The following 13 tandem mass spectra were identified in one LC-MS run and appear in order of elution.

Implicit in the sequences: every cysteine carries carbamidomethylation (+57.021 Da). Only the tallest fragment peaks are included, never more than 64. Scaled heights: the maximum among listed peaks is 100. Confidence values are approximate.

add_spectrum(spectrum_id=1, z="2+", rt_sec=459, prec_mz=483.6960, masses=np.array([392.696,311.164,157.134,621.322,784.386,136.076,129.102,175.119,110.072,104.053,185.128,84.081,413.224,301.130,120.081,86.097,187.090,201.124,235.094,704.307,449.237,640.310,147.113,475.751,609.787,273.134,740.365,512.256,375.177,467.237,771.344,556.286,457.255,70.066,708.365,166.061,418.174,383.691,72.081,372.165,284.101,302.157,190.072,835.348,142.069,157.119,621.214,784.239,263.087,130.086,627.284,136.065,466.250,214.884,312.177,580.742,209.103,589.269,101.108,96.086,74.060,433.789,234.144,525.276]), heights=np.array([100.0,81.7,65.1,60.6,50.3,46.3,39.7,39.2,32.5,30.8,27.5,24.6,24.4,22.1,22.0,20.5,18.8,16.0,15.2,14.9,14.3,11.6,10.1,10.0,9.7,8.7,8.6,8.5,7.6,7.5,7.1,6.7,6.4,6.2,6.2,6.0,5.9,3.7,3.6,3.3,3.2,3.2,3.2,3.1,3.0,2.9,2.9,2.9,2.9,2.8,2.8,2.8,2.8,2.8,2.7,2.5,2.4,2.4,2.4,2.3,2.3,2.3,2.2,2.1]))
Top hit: MMDAM[Oxidation]HSK - 90%
Theoretical neutral mass: 965.3769 Da
Precursor mass error: +0.6 ppm
Share of listed intensity explained: 21%
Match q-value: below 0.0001
Organism: Nasonia vitripennis
Interpreted peaks: K-17 immonium 84.081 | K immonium 101.108 | M immonium 104.053 | H immonium 110.072 | y1-18 129.102 | y1-17 130.086 | y1 147.113 | y2 234.144 | a2 235.094 | b2 263.087 | y7^2 418.174 | y5-64 525.276 | y5 589.269 | y6 704.307 | y7-64 771.344 | y7 835.348

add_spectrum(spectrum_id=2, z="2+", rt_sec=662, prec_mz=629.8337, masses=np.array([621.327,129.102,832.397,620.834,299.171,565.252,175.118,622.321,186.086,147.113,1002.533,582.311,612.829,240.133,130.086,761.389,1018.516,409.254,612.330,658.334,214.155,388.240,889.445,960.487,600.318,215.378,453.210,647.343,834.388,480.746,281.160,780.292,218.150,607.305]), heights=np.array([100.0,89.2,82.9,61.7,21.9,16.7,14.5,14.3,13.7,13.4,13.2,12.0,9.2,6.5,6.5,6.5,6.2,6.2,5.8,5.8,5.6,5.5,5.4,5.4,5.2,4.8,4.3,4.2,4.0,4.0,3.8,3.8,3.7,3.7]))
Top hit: QGLKPGACQTAK - 90%
Theoretical neutral mass: 1257.6500 Da
Precursor mass error: +2.3 ppm
Share of listed intensity explained: 72%
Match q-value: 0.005
Organism: Nasonia vitripennis
Interpreted peaks: y1-18 129.102 | y1-17 130.086 | y1 147.113 | b2 186.086 | y2 218.150 | b3-18 281.160 | b3 299.171 | b4-18 409.254 | y9^2 480.746 | precursor-18^2 620.834 | precursor-17^2 621.327 | y8 832.397 | y9 960.487

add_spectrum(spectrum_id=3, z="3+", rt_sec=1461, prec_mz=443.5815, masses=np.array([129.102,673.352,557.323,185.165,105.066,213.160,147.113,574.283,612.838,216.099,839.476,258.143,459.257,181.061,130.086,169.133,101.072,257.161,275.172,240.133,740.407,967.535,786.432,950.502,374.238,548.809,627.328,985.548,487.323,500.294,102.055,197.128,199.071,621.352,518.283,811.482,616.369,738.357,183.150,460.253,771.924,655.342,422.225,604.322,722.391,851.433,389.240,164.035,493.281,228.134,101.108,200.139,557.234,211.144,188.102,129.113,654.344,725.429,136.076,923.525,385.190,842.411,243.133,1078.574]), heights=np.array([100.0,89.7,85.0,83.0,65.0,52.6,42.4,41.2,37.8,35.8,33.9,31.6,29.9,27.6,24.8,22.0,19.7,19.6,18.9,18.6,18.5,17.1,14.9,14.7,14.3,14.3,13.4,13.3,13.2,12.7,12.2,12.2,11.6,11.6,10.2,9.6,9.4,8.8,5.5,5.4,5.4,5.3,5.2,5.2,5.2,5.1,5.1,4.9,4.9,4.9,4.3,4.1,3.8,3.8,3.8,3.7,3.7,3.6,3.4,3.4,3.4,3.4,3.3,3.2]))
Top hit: SQNNRLELVQK - 99%
Theoretical neutral mass: 1327.7208 Da
Precursor mass error: +1.4 ppm
Share of listed intensity explained: 42%
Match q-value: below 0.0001
Organism: Nasonia vitripennis
Interpreted peaks: Q immonium 101.072 | K immonium 101.108 | E immonium 102.055 | y1-18 129.102 | R immonium 129.113 | y1-17 130.086 | y1 147.113 | a2 188.102 | b2-17 199.071 | b2 216.099 | y2-18 257.161 | y2-17 258.143 | y2 275.172 | y3 374.238 | y4 487.323 | y9-17^2 548.809 | y9^2 557.323 | y10-17^2 612.838 | y5 616.369 | y10^2 621.352 | b7 842.411

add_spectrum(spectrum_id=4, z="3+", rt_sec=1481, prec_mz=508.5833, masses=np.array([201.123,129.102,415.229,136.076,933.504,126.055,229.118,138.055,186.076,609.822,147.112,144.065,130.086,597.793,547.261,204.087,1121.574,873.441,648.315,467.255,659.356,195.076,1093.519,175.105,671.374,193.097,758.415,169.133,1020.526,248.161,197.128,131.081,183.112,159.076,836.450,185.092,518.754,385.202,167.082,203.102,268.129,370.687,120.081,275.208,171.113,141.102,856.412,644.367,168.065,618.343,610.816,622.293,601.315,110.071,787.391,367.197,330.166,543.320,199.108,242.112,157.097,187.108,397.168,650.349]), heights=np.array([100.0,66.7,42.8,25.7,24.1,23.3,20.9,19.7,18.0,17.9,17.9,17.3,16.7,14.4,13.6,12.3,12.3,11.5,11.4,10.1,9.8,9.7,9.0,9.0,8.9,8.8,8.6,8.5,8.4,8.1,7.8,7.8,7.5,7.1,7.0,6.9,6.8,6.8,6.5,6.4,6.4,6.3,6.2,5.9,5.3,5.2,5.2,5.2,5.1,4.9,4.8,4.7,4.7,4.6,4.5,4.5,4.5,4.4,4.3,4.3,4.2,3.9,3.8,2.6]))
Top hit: DLTTGYDNTKPGNK - 99%
Theoretical neutral mass: 1522.7264 Da
Precursor mass error: +1.1 ppm
Share of listed intensity explained: 54%
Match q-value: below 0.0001
Organism: Nasonia vitripennis
Interpreted peaks: y1-18 129.102 | y1-17 130.086 | y2^2 131.081 | Y immonium 136.076 | y1 147.112 | int. TG 159.076 | int. TT-18 185.092 | a2 201.123 | int. TT 203.102 | b2 229.118 | b3 330.166 | y4 415.229 | y9^2 518.754 | y5 543.320 | y10^2 547.261 | y11^2 597.793 | y6 644.367 | y12^2 648.315 | y7 758.415 | y8-17 856.412 | y8 873.441 | y10 1093.519

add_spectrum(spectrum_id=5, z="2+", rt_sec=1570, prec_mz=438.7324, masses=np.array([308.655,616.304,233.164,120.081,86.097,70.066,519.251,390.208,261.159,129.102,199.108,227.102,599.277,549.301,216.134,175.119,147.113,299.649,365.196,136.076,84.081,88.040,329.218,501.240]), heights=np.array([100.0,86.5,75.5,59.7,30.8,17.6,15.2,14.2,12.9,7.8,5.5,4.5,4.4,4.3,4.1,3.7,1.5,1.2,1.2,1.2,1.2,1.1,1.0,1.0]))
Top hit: FLPENTR - 99%
Theoretical neutral mass: 875.4501 Da
Precursor mass error: +0.1 ppm
Share of listed intensity explained: 95%
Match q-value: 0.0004
Organism: Nasonia vitripennis
Interpreted peaks: P immonium 70.066 | L/I immonium 86.097 | F immonium 120.081 | y1 175.119 | int. PE-28 199.108 | int. PE 227.102 | a2 233.164 | b2 261.159 | y5-18^2 299.649 | y5^2 308.655 | y6^2 365.196 | y3 390.208 | y4-18 501.240 | y4 519.251 | y5-17 599.277 | y5 616.304

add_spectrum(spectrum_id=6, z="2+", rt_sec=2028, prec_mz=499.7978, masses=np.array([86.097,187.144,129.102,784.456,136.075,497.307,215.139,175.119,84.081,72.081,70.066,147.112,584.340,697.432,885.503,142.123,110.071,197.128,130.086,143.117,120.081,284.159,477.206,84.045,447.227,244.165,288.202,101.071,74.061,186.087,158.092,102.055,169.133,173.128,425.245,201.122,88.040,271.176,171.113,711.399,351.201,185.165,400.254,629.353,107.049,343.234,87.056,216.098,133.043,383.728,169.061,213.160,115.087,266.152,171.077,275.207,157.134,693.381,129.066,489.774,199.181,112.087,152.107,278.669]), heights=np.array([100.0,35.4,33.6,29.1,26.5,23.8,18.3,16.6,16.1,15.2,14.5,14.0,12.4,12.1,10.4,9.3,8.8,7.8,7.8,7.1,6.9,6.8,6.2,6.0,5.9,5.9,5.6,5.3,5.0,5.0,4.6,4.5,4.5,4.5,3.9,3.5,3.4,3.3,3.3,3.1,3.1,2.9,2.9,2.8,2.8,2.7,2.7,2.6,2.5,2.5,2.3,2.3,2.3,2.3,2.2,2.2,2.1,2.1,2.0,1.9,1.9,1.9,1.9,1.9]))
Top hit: ITSLSPGPVK - 99%
Theoretical neutral mass: 997.5808 Da
Precursor mass error: +0.3 ppm
Share of listed intensity explained: 64%
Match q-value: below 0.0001
Organism: Nasonia vitripennis
Interpreted peaks: P immonium 70.066 | V immonium 72.081 | T immonium 74.061 | K-17 immonium 84.081 | L/I immonium 86.097 | y1-18 129.102 | y1-17 130.086 | y1 147.112 | int. SL-28 173.128 | a2 187.144 | b2-18 197.128 | int. SL 201.122 | b2 215.139 | b3-18 284.159 | y3 343.234 | int. PGPV 351.201 | y8-18^2 383.728 | y4 400.254 | y5 497.307 | y6 584.340 | y8 784.456 | y9 885.503

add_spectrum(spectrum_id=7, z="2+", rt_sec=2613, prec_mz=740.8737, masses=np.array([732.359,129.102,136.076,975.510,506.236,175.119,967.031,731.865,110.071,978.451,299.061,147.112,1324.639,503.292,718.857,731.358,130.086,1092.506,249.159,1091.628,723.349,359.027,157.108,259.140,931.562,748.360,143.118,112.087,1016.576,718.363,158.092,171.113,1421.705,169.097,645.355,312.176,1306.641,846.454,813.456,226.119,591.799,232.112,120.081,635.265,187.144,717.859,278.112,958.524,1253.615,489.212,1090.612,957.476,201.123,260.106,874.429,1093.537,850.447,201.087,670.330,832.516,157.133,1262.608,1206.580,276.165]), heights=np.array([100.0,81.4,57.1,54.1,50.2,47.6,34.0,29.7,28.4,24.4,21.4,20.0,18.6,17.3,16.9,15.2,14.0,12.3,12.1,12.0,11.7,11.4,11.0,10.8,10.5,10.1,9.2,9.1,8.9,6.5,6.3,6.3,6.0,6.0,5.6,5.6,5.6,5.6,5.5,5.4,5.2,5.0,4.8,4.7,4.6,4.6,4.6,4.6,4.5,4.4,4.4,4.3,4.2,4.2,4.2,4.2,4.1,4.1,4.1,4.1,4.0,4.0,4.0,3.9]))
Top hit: RAYDEITENLTR - 99%
Theoretical neutral mass: 1479.7318 Da
Precursor mass error: +0.7 ppm
Share of listed intensity explained: 52%
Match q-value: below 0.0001
Interpreted peaks: R-17 immonium 112.087 | Y immonium 136.076 | y1-18 157.108 | y1-17 158.092 | y1 175.119 | y2-17 259.140 | y2 276.165 | b4-17 489.212 | y4 503.292 | b4 506.236 | precursor-18^2 731.865 | precursor-17^2 732.359 | b6 748.360 | y7 846.454 | y8 975.510 | b8 978.451 | b9 1092.506 | y10 1253.615 | b11 1306.641 | y11 1324.639

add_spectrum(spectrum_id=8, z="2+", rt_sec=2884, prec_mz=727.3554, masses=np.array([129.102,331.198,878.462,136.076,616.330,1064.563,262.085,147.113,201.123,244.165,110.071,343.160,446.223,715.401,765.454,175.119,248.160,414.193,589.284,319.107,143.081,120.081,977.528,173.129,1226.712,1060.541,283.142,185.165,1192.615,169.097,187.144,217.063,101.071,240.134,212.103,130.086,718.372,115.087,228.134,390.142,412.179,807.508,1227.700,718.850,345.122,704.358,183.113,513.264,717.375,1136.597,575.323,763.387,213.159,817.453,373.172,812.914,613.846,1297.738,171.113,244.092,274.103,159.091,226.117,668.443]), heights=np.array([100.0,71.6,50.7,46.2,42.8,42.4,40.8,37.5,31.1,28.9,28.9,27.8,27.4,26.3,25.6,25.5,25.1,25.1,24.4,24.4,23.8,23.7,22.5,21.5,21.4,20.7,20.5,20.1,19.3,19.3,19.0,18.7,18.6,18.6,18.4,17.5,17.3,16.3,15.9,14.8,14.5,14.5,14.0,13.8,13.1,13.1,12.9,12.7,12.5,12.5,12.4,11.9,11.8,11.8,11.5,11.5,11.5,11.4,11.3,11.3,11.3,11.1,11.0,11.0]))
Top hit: M[Oxidation]NGASVYVGIDPSK - 99%
Theoretical neutral mass: 1452.6919 Da
Precursor mass error: +3.0 ppm
Share of listed intensity explained: 41%
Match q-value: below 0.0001
Organism: Nasonia vitripennis
Interpreted peaks: y1-18 129.102 | y1-17 130.086 | Y immonium 136.076 | y1 147.113 | b2 262.085 | b3 319.107 | y3 331.198 | b4 390.142 | y4 446.223 | y6 616.330 | y7 715.401 | y8 878.462 | y9 977.528 | y10 1064.563 | y12 1192.615

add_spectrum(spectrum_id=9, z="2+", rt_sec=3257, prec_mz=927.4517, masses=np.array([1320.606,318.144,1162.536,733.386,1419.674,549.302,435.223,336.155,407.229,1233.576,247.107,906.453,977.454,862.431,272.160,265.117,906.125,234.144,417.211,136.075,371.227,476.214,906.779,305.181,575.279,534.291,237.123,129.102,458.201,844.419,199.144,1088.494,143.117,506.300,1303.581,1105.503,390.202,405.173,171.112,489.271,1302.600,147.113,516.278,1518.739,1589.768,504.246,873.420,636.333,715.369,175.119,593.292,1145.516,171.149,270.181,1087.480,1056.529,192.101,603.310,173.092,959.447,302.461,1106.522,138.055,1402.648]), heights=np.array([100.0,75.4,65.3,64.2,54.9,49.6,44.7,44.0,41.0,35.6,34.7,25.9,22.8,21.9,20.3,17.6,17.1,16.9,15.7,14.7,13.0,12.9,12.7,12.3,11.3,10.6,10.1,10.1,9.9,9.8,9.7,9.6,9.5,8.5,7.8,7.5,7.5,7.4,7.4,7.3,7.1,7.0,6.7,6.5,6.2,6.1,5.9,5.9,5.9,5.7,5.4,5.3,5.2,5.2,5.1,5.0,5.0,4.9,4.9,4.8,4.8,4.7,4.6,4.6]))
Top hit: YTAVVSAGQDEPSPFASK - 99%
Theoretical neutral mass: 1852.8843 Da
Precursor mass error: +2.4 ppm
Share of listed intensity explained: 85%
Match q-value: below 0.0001
Organism: Nasonia vitripennis
Interpreted peaks: y1-18 129.102 | Y immonium 136.075 | int. AV-28 143.117 | y1 147.113 | int. AV 171.112 | int. VV-28 171.149 | int. TA 173.092 | int. VV 199.144 | y2 234.144 | a2 237.123 | b2-18 247.107 | b2 265.117 | int. AVV 270.181 | int. TAV 272.160 | y3 305.181 | b3-18 318.144 | b3 336.155 | int. TAVV 371.227 | a4 407.229 | b4-18 417.211 | b4 435.223 | a5 506.300 | b5-18 516.278 | b5 534.291 | y5 549.302 | b6-18 603.310 | y6 636.333 | y7-18 715.369 | y7 733.386 | y8-18 844.419 | y8 862.431 | y9-18 959.447 | y9 977.454 | y10-17 1088.494 | y11-17 1145.516 | y11 1162.536 | y12 1233.576 | y13-18 1302.600 | y13-17 1303.581 | y13 1320.606 | b14 1402.648 | y14 1419.674 | y15 1518.739 | y16 1589.768

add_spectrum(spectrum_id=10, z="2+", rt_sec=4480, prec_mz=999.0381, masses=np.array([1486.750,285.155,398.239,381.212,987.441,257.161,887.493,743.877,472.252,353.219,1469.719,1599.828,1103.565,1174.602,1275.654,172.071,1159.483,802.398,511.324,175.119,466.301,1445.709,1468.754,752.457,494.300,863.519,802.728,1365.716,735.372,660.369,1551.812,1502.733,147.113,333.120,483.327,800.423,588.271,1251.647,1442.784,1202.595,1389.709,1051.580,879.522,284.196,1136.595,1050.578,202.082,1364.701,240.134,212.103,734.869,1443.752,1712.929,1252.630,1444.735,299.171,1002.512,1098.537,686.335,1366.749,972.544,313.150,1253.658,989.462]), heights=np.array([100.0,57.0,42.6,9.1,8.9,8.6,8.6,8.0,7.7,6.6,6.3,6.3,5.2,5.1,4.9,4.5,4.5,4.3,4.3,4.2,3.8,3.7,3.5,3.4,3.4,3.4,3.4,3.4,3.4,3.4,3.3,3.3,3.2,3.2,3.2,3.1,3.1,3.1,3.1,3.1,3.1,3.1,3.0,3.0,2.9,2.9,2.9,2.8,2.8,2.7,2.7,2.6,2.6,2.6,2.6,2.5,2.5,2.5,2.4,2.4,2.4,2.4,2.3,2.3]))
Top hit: NGLLIPNTATDTELQQIR - 99%
Theoretical neutral mass: 1996.0589 Da
Precursor mass error: +1.4 ppm
Share of listed intensity explained: 71%
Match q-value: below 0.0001
Interpreted peaks: b2 172.071 | y1 175.119 | int. PN 212.103 | a3 257.161 | int. GLL 284.196 | b3 285.155 | int. PNT 313.150 | b4-17 381.212 | b4 398.239 | a5 483.327 | b5-17 494.300 | b5 511.324 | y13-18^2 734.869 | y13-17^2 735.372 | y13^2 743.877 | y14^2 800.423 | y7 887.493 | y8 1002.512 | y9 1103.565 | y10 1174.602 | y11 1275.654 | y12 1389.709 | y13-18 1468.754 | y13-17 1469.719 | y13 1486.750 | y14 1599.828 | y15 1712.929

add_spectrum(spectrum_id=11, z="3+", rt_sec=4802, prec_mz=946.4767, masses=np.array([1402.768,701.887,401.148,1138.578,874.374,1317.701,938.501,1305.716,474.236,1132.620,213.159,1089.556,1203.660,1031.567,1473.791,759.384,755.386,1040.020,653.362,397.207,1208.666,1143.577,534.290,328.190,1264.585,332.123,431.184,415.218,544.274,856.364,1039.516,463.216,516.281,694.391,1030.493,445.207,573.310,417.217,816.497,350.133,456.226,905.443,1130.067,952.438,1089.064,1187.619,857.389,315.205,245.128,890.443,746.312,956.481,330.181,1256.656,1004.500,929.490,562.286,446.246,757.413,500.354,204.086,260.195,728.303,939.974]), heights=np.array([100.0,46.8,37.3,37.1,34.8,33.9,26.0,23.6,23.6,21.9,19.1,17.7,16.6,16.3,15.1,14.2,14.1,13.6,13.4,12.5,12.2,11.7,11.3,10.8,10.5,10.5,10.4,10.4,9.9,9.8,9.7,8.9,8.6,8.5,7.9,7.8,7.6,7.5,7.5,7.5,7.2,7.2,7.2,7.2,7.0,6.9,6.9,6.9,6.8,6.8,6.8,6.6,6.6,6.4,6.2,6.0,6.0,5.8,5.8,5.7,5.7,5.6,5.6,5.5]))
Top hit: IVDSFPGMDPFTQPPPSAHTEAAAILK - 90%
Theoretical neutral mass: 2836.4106 Da
Precursor mass error: -0.8 ppm
Share of listed intensity explained: 50%
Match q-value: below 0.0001
Interpreted peaks: b2 213.159 | int. FP 245.128 | y2 260.195 | b3 328.190 | int. DSF-18 332.123 | int. DSF 350.133 | b4-18 397.207 | int. PGMD 401.148 | b4 415.218 | int. PFTQ 474.236 | a5 534.290 | b5-18 544.274 | b5 562.286 | y13^2 653.362 | y14^2 701.887 | y18-18^2 929.490 | y18^2 938.501 | y22-17^2 1130.067 | y22^2 1138.578 | y12 1208.666 | y13 1305.716 | y14 1402.768

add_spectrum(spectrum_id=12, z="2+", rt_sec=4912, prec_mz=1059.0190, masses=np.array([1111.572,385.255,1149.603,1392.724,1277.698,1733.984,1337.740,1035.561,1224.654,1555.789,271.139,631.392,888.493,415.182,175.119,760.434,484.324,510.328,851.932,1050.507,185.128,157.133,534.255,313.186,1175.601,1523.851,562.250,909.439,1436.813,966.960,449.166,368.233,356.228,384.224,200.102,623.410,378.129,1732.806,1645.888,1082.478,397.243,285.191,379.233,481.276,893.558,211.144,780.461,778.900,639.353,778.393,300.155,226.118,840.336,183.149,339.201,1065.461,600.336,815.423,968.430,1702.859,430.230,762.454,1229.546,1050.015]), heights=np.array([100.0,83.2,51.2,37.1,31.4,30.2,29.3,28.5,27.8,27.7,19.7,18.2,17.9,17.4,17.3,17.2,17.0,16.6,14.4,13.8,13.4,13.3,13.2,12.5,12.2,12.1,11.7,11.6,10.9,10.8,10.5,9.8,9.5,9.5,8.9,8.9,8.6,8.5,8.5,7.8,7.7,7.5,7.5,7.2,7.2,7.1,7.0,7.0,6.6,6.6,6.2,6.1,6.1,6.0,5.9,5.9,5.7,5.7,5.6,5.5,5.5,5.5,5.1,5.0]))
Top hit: ALDDFYDKNFQEFVPLR - 99%
Theoretical neutral mass: 2116.0266 Da
Precursor mass error: -1.5 ppm
Share of listed intensity explained: 57%
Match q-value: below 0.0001
Organism: Nasonia vitripennis
Interpreted peaks: a2 157.133 | y1 175.119 | int. PL-28 183.149 | b2 185.128 | int. PL 211.144 | b3 300.155 | y3-17 368.233 | int. DDF 378.129 | y3 385.255 | b4 415.182 | y4 484.324 | a5 534.255 | b5 562.250 | y5 631.392 | y10^2 639.353 | y6 760.434 | y12^2 778.393 | y12^2+i 778.900 | b7 840.336 | y13^2 851.932 | y7 888.493 | y14^2 909.439 | y15^2 966.960 | b8 968.430 | y8 1035.561 | precursor-18^2 1050.015 | precursor-17^2 1050.507 | b9 1082.478 | y9 1149.603 | b10 1229.546 | y10 1277.698 | y11 1392.724 | y12 1555.789 | y13 1702.859

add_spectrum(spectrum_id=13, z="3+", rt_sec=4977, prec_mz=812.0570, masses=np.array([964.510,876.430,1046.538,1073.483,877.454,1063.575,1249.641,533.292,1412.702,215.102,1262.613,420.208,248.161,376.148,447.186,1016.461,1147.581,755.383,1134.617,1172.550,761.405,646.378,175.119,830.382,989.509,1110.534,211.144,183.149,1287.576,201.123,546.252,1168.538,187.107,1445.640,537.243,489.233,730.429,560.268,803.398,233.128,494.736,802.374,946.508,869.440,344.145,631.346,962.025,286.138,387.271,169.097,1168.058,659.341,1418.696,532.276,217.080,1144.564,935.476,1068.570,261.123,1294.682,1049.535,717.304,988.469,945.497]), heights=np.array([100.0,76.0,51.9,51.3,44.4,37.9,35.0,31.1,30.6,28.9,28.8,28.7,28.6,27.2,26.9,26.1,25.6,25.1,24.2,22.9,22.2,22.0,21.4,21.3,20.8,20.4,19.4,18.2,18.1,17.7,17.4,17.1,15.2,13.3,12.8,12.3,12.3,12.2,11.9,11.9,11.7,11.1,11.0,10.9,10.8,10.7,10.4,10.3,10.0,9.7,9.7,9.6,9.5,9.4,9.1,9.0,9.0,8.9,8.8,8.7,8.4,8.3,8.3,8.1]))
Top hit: VDACDRLWGVDTGIDDILGDTK - 99%
Theoretical neutral mass: 2433.1482 Da
Precursor mass error: +0.4 ppm
Share of listed intensity explained: 48%
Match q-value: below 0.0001
Organism: Nasonia vitripennis
Interpreted peaks: a2 187.107 | b2 215.102 | int. DT 217.080 | y2 248.161 | b3 286.138 | int. IDD 344.145 | y4 420.208 | y5 533.292 | b9^2 537.243 | y6 646.378 | b6 717.304 | y7 761.405 | b7 830.382 | y8 876.430 | a8 988.469 | y9 989.509 | b8 1016.461 | y10 1046.538 | b9 1073.483 | y20^2 1110.534 | y11 1147.581 | y21^2 1168.058 | b10 1172.550 | y12 1262.613 | b11 1287.576 | y14 1418.696 | b13 1445.640
Likely also present: LPYDAVSFEVDLVR [z=2] - y1 175.119 | b2 211.144 | y3 387.271 | b4 489.233 | b5 560.268 | b6 659.341 | y8 964.510 | y9 1063.575 | y10 1134.617 | y11 1249.641 | y12 1412.702

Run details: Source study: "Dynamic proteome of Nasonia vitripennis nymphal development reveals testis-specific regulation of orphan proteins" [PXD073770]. The biological material was derived from Nasonia vitripennis. Protein digestion was performed with trypsin. Run on Q Exactive HF.